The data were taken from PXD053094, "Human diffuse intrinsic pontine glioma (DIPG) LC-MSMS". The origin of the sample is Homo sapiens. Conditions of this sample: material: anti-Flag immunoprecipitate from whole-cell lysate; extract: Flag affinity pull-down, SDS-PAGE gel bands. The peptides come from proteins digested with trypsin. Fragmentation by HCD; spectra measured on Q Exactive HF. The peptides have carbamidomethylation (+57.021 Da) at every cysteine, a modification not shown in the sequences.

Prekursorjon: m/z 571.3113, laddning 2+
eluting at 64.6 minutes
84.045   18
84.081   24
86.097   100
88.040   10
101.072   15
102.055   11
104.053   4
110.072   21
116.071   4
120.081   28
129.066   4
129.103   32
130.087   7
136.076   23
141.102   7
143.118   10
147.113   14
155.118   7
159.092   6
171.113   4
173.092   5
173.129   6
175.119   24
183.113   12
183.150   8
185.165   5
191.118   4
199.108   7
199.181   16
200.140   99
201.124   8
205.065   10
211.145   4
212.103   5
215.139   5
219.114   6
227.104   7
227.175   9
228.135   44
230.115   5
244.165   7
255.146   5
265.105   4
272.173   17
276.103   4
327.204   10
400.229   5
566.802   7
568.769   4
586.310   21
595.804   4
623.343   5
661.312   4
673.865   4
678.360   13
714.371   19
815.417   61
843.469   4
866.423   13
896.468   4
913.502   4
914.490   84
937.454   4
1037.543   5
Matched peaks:
175.119 y1
272.173 y2
400.229 y3
586.310 y4
714.371 y5
815.417 y6
914.490 y7
228.135 b2
327.204 b3
255.146 y2-NH3
896.468 y7-H2O
200.140 a2
173.129 internal-VT-CO
183.113 internal-VT-H2O
201.124 internal-VT
212.103 internal-TQ-H2O
230.115 internal-TQ
84.045 imm. Q-NH3
86.097 imm. L/I
101.072 imm. Q
159.092 imm. W
Assignment: NIVTQWQPR (confident, 99%)
PTMs: none
Mass error: +3.5 ppm
Explained intensity: 59%
Cleavages seen: 7 of 8
Source protein: Tuftelin-interacting protein 11 (TFIP11, Q9UBB9)
Location: 491-499